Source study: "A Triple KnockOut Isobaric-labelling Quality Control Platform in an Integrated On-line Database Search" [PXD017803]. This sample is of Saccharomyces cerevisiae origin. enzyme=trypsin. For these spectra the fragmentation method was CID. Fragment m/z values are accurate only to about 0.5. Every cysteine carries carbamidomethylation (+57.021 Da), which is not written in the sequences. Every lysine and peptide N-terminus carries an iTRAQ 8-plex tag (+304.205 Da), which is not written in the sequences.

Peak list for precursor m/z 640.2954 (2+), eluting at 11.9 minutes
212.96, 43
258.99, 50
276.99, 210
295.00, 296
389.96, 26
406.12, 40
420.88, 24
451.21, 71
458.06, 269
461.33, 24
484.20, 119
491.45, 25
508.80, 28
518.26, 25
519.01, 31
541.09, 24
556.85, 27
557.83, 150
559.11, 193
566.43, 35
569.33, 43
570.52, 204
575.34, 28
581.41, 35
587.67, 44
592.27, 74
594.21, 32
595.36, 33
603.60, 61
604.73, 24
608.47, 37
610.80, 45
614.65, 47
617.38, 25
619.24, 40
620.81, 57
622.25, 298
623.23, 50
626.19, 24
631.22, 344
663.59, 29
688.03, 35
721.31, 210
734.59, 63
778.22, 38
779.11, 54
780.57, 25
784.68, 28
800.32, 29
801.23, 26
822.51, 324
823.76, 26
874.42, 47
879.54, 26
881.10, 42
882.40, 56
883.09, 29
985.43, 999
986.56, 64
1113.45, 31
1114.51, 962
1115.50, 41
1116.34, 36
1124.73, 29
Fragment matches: 295.00 is y2; 458.06 is y3; 559.11 is y4; 406.12 is b1; 592.27 is b2; 721.31 is b3; 822.51 is b4; 985.43 is b5; 1114.51 is b6; 276.99 is y2-H2O; 541.09 is y4-H2O; 631.22 is precursor-H2O(2+); 986.56 is b5+i; 1115.50 is b6+i
Interpretation: TWETYEM[Oxidation] (99%)
Modified residues: oxidation on M7
Molecular formula: C50[13C]7H82N11[15N]O19S
Bonds covered: 6 of 6
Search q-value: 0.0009
Observed mass: 1278.576 Da